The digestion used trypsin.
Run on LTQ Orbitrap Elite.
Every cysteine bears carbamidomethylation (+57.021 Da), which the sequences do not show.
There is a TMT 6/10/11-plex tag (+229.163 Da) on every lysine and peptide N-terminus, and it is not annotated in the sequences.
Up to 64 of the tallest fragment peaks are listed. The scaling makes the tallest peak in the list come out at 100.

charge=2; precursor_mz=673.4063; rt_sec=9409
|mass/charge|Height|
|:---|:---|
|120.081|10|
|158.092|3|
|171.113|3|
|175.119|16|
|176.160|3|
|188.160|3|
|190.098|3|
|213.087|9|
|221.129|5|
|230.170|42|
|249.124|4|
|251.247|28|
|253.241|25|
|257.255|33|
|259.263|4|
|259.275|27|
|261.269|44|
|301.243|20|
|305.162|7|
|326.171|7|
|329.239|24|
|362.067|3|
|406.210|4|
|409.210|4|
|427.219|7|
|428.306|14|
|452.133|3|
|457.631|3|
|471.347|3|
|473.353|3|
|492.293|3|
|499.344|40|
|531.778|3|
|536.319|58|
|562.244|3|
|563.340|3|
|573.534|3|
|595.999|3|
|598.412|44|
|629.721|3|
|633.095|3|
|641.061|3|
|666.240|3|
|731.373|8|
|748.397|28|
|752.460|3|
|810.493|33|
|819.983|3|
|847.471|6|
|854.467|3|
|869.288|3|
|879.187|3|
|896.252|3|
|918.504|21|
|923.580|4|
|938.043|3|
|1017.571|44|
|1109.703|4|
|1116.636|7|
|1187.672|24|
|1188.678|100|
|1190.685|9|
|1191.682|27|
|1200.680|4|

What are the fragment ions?
175.119: y1+ +R | 536.319: y4+ +LTF | 748.397: y6+ +PD | 847.471: y7+ +V | 918.504: y8+ +A | 1017.571: y9+ +V | 329.239: b1+ +V | 428.306: b2+ +V | 499.344: b3+ +A | 598.412: b4+ +V | 810.493: b6+ +PD | 923.580: b7+ +L | 158.092: y1-NH3+ | 305.162: y2-NH3+ | 406.210: y3-NH3+ | 731.373: y6-NH3+ | 301.243: a1+ | 471.347: a3+ | 171.113: internal-VA | 213.087: internal-PD | 221.129: internal-TF-CO | 249.124: internal-TF | 326.171: internal-PDL | 427.219: internal-PDLT | 120.081: imm(F) | 230.170: cleaved tag

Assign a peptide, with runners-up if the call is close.
VVAVPDLTFR [99%]

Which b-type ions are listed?
b1, b2, b3, b4, b6 and b7.

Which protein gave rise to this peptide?
Uncharacterized protein (MGAL_10B007446, A0A8B6CXF7), residues 167 to 176; it is shared, with other genes numbering 2.